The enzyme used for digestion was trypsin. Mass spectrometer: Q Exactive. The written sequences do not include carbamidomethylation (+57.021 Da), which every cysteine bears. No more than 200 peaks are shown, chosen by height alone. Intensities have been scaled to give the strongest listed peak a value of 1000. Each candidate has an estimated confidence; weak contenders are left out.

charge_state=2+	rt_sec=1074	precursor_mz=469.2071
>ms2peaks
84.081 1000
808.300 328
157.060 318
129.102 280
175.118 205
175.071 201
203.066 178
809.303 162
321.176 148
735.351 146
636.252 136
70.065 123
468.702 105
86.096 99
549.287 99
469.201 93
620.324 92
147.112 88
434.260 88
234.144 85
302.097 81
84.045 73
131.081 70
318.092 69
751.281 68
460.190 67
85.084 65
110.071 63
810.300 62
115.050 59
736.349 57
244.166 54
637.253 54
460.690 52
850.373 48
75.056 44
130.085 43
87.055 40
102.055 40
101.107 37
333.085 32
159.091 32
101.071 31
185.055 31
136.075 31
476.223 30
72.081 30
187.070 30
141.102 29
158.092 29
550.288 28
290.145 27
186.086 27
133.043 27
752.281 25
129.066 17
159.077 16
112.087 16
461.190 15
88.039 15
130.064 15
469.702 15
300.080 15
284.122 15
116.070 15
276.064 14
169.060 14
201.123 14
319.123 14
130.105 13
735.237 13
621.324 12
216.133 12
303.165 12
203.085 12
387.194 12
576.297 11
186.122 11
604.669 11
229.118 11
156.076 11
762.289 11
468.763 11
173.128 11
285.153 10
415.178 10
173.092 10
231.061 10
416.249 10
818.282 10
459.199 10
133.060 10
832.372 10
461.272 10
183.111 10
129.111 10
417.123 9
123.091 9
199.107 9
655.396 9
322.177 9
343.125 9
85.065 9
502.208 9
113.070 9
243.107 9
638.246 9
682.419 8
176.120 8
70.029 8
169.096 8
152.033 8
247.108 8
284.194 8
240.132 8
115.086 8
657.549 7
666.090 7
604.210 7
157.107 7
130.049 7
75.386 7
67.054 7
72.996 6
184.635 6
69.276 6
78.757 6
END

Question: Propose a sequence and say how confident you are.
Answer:
1. SDDADLSSK | 99%

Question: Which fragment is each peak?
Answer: 84.081: imm K-17, 85.084: imm K-17 13C, 86.096: imm L/I, 88.039: imm D, 101.107: imm K, 129.102: y1-18, 130.085: y1-17, 147.112: y1, 175.071: a2, 185.055: b2-18, 203.066: b2, 216.133: y2-18, 234.144: y2, 300.080: b3-18, 302.097: internal-DDA, 303.165: y3-18, 318.092: b3, 321.176: y3, 322.177: y3 13C, 415.178: internal-DADL, 416.249: y4-18, 417.123: internal-DDAD, 434.260: y4, 549.287: y5, 550.288: y5 13C, 620.324: y6, 621.324: y6 13C, 735.351: y7, 736.349: y7 13C, 832.372: y8-18, 850.373: y8

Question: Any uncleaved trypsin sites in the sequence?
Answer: Zero.

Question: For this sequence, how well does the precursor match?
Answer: Since the calculated m/z is 469.2091, the error works out to -4.2 ppm.

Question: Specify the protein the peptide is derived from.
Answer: methylmalonate-semialdehyde dehydrogenase (CoA acylating) (MEDL_13616, A0A8S3QX71), residues 502 to 510 (not unique: other genes encoding it, 1).

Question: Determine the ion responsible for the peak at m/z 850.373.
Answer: The identity of the m/z 850.373 peak is y8: the last 8 residues (DDADLSSK), charge 1+.